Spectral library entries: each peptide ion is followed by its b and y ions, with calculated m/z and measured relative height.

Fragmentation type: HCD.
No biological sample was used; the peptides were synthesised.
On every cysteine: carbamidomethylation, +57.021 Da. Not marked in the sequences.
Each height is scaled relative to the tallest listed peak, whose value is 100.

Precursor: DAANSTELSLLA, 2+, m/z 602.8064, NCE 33
187.071 / 41 [b2]
203.139 / 100 [y2]
258.108 / 18 [b3]
372.151 / 11 [b4]
403.255 / 3 [y4]
459.183 / 10 [b5]
560.231 / 6 [b6]
689.274 / 22 [b7]
802.358 / 16 [b8]
889.390 / 12 [b9]

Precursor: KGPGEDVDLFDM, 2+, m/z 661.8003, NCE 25
150.058 / 34 [y1]
186.124 / 1 [b2]
265.085 / 100 [y2]
283.176 / 1 [b3]
340.198 / 1 [b4]
399.685 / 3 [b8^2]
412.154 / 16 [y3]
456.227 / 9 [b9^2]
469.241 / 3 [b5]
525.238 / 2 [y4]
529.761 / 8 [b10^2]
584.267 / 2 [b6]
587.275 / 25 [b11^2]
640.265 / 1 [y5]
683.336 / 8 [b7]
739.333 / 1 [y6]
798.363 / 19 [b8]
854.360 / 1 [y7]
911.447 / 53 [b9]
1058.515 / 50 [b10]
1137.477 / 1 [y10]
1173.542 / 20 [b11]

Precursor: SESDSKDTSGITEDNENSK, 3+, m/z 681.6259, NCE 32
147.113 / 9 [y1]
217.082 / 21 [b2]
234.145 / 12 [y2]
348.188 / 14 [y3]
419.141 / 3 [b4]
468.699 / 15 [y8^2]
469.191 / 8 [b9^2]
477.230 / 9 [y4]
591.273 / 23 [y5]
604.768 / 5 [b12^2]
634.268 / 5 [b6]
706.300 / 56 [y6]
769.352 / 4 [y14^2]
812.868 / 6 [y15^2]
835.343 / 45 [y7]
850.342 / 7 [b8]
870.382 / 5 [y16^2]
913.898 / 13 [y17^2]
936.391 / 100 [y8]
937.375 / 41 [b9]
978.419 / 5 [y18^2]
994.396 / 34 [b10]
1049.475 / 4 [y9]
1106.496 / 7 [y10]
1107.480 / 12 [b11]
1193.528 / 11 [y11]
1294.576 / 3 [y12]